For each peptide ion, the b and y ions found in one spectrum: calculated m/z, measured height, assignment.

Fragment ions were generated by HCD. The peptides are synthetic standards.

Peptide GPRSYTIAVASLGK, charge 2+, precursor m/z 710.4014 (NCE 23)
- 1273.690 38 (b_13)
- 1216.668 67 (b_12)
- 1103.584 36 (b_11)
- 1016.552 43 (b_10)
- 945.515 41 (b_9)
- 846.447 33 (b_8)
- 775.410 15 (b_7)
- 645.393 19 (y_7)
- 637.349 22 (b_13^2)
- 574.356 11 (y_6)
- 552.296 26 (b_11^2)
- 508.780 35 (b_10^2)
- 475.287 45 (y_5)
- 473.261 31 (b_9^2)
- 423.727 20 (b_8^2)
- 404.250 65 (y_4)
- 317.218 33 (y_3)
- 311.183 10 (b_3)
- 204.134 100 (y_2)
- 147.113 42 (y_1)

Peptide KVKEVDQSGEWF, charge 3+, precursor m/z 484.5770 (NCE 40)
- 1100.558 5 (b_10)
- 971.516 3 (b_9)
- 827.462 3 (b_7)
- 699.404 6 (b_6)
- 584.377 4 (b_5)
- 486.261 1 (b_9^2)
- 485.308 3 (b_4)
- 414.235 1 (b_7^2)
- 356.266 3 (b_3)
- 352.166 2 (y_2)
- 350.205 2 (b_6^2)
- 228.171 6 (b_2)
- 166.086 100 (y_1)

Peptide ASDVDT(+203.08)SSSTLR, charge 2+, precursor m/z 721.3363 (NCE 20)
- 1168.569 6 (y_9)
- 1069.501 60 (y_8)
- 954.474 18 (y_7)
- 650.347 63 (y_6)
- 563.315 50 (y_5)
- 488.199 56 (b_5)
- 476.283 20 (y_4)
- 389.251 9 (y_3)
- 373.172 100 (b_4)
- 288.203 6 (y_2)
- 274.103 48 (b_3)
- 175.119 20 (y_1)
- 159.076 10 (b_2)

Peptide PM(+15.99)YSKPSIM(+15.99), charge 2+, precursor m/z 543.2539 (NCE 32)
- 988.448 21 (y_8)
- 920.455 11 (b_8)
- 841.412 58 (y_7)
- 807.371 6 (b_7)
- 720.339 7 (b_6)
- 678.349 26 (y_6)
- 623.286 11 (b_5)
- 591.317 10 (y_5)
- 495.191 5 (b_4)
- 494.728 4 (y_8^2)
- 463.222 92 (y_4)
- 460.731 11 (b_8^2)
- 408.159 13 (b_3)
- 404.189 4 (b_7^2)
- 366.169 5 (y_3)
- 360.673 3 (b_6^2)
- 279.137 16 (y_2)
- 245.095 85 (b_2)
- 166.053 100 (y_1)

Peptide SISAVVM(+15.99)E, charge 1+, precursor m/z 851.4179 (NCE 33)
- 704.365 2 (b_7)
- 651.302 2 (y_6)
- 564.270 2 (y_5)
- 557.329 8 (b_6)
- 493.233 6 (y_4)
- 458.261 42 (b_5)
- 394.164 65 (y_3)
- 359.193 52 (b_4)
- 295.096 100 (y_2)
- 288.155 20 (b_3)
- 201.123 34 (b_2)

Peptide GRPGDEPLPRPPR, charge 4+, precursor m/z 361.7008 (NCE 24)
- 622.378 2 (y_5)
- 612.274 10 (b_6)
- 567.307 1 (y_10^2)
- 538.796 1 (y_9^2)
- 483.231 23 (b_5)
- 481.283 5 (y_8^2)
- 416.761 100 (y_7^2)
- 410.891 2 (y_11^3)
- 369.224 3 (y_3)
- 368.235 9 (y_6^2)
- 355.167 4 (b_7^2)
- 311.693 39 (y_5^2)
- 306.640 14 (b_6^2)
- 278.177 12 (y_7^3)
- 242.119 2 (b_5^2)
- 214.130 9 (b_2)
- 175.119 2 (y_1)

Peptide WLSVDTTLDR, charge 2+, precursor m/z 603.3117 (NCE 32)
- 1019.537 20 (y_9)
- 906.453 100 (y_8)
- 819.421 15 (y_7)
- 720.352 20 (y_6)
- 702.346 1 (b_6)
- 605.325 19 (y_5)
- 504.278 4 (y_4)
- 403.230 2 (y_3)
- 387.203 4 (b_3)
- 300.171 11 (b_2)
- 175.119 11 (y_1)

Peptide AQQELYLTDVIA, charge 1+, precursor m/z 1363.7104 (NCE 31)
- 1161.579 17 (b_10)
- 1062.510 16 (b_9)
- 947.483 23 (b_8)
- 846.436 40 (b_7)
- 733.352 80 (b_6)
- 570.288 96 (b_5)
- 457.204 100 (b_4)
- 328.162 35 (b_3)
- 200.103 30 (b_2)

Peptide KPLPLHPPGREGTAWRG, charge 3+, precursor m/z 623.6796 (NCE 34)
- 1183.597 2 (y_11)
- 870.968 49 (y_16^2)
- 822.442 19 (y_15^2)
- 776.369 3 (y_7)
- 765.900 100 (y_14^2)
- 717.373 7 (y_13^2)
- 686.435 4 (b_6)
- 660.831 16 (y_12^2)
- 647.326 4 (y_6)
- 592.302 56 (y_11^2)
- 590.305 2 (y_5)
- 549.376 1 (b_5)
- 543.776 4 (y_10^2)
- 339.239 14 (b_3)
- 226.155 9 (b_2)

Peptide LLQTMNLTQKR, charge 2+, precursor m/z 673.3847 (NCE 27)
- 1119.594 44 (y_9)
- 991.535 78 (y_8)
- 890.488 33 (y_7)
- 759.447 44 (y_6)
- 645.404 11 (y_5)
- 616.843 44 (y_10^2)
- 560.301 100 (y_9^2)
- 532.320 22 (y_4)
- 355.234 22 (b_3)
- 227.175 22 (b_2)
- 175.119 11 (y_1)